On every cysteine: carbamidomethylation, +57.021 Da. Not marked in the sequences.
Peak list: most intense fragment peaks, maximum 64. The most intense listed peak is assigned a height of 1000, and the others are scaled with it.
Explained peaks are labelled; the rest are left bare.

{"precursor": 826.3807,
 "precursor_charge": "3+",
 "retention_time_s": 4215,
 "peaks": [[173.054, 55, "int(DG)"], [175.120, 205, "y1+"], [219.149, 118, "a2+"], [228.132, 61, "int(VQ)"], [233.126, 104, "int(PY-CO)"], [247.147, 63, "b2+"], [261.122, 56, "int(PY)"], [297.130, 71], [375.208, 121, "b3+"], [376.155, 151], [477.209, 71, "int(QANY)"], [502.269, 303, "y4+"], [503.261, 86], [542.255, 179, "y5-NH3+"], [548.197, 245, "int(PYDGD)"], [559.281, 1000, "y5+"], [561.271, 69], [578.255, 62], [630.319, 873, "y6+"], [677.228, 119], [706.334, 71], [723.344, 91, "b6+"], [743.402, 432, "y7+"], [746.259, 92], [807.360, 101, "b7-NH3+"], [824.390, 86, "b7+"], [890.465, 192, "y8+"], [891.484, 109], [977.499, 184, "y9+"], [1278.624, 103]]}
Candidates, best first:
- FVQANYTPYDGDESFLAGPTER (99%)
Error: +0.8 ppm; Intensity explained: 83%; Backbone bonds with an ion: 11 of 21; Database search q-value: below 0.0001; Protein: Formate acetyltransferase (pflB, A0A0H2ZQE4); Position in protein: 34-55; Organism: Streptococcus pneumoniae; Precursor neutral mass: 2476.120 Da

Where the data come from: The study's record names Streptococcus pneumoniae TIGR4 and Streptococcus pneumoniae D39. Digestion: trypsin. The experiment used Q Exactive HF as its mass spectrometer.